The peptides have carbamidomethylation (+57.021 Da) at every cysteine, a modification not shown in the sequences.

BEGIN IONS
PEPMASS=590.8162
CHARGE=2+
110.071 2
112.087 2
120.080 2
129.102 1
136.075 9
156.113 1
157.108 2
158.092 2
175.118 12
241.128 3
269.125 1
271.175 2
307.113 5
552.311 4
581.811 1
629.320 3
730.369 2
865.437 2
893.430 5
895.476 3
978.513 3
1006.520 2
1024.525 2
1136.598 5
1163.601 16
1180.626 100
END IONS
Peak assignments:
175.118,y1 +R
552.311,y4 +TYI
895.476,y7 +TLE
1024.525,y8 +E
629.320,b5
730.369,b6 +T
893.430,b7 +Y
1006.520,b8 +I
157.108,y1-H2O
158.092,y1-NH3
271.175,y2-NH3
269.125,b2-NH3
865.437,a7
978.513,a8
581.811,precursor-H2O^2
1180.626,precursor
112.087,imm R-NH3
136.075,imm Y
Call: RETLETYIR
Probability correct: 90%
Lower-ranked matches: none in contention
Error: -5.9 ppm | Share of listed intensity explained: 81% | Cleavages seen: 6 of 8 | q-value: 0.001 | Order taken from the database: T3-E5

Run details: Digestion enzyme: trypsin. For these measurements the instrument was Q Exactive. The software merged each recognised isotope cluster into one peak at charge 1.